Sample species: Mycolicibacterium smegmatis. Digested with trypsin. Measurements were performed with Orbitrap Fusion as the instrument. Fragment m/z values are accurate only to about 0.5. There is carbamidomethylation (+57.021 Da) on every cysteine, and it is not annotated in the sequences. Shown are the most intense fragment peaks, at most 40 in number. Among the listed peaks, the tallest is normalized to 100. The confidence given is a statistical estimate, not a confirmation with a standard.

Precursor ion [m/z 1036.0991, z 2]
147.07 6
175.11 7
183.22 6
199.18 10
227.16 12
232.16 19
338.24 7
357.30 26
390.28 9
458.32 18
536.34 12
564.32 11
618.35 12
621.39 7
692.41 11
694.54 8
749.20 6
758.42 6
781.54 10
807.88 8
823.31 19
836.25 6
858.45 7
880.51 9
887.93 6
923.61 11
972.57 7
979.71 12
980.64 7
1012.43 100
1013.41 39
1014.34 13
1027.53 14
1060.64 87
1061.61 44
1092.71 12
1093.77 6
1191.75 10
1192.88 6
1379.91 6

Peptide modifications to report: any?
No, none to report.

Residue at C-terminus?
Lysine, K.

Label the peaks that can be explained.
147.07 y1 +K, 357.30 y3 +PI, 458.32 y4 +T, 694.54 y6 +HV, 781.54 y7 +S, 1092.71 y10 +LVV, 1379.91 y13 +STV, 823.31 y16^2 +HGA, 227.16 b2 +II, 564.32 b5 +AEH, 621.39 b6 +G, 692.41 b7 +A, 199.18 a2, 536.34 a5, 880.51 b9 or y8, 979.71 y9 or y19^2, 1191.75 y11 or b12, 1093.77 y10+i

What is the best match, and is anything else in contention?
IIAEHGASTVLVVSHVTPIK
Posterior probability: 99%

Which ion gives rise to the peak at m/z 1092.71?
Assignment for m/z 1092.71: y10, i.e. the last 10 residues (LVVSHVTPIK), charge 1+.

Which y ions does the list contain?
y1, y3, y4, y6, y7, y10, y13 and y16.

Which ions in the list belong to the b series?
b2, b5, b6 and b7.